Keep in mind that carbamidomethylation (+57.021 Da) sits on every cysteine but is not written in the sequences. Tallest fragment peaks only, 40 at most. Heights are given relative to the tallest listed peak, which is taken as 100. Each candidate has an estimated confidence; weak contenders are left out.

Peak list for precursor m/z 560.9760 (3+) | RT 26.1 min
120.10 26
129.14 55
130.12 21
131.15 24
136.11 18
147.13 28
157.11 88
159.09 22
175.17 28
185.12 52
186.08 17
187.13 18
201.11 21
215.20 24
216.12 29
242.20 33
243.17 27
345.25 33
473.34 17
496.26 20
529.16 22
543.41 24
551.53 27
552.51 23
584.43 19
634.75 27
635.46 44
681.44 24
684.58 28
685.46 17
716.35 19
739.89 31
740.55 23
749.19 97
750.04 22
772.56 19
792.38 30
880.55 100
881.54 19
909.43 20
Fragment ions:
y1+ 147.13
y3+ 345.25
y4+ 473.34
y11++ 634.75
y12++ 684.58
y13++ 749.19
b2+ 185.12
y1-H2O+ 129.14
b5-H2O+ 496.26
a2+ 157.11
y10++ or y5-H2O+ 584.43
Plausible peptides:
1. AIEVTSHDLIEKPTK: 99%
Formula: C74H125N19O25; Precursor error: -1.9 ppm; Matched intensity: 38%; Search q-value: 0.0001; Protein's organism: Exaiptasia diaphana; Residues the ladder does not order: A1-I2, T5-E11, P13-T14

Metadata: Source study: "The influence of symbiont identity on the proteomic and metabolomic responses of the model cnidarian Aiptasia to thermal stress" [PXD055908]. Sample from Exaiptasia diaphana. Experimental condition: material: host tissue fraction (symbionts removed). Cleaved with trypsin. Fragmentation: HCD; instrument: Orbitrap Fusion Lumos. MS2 resolution: low (0.5 m/z tolerance).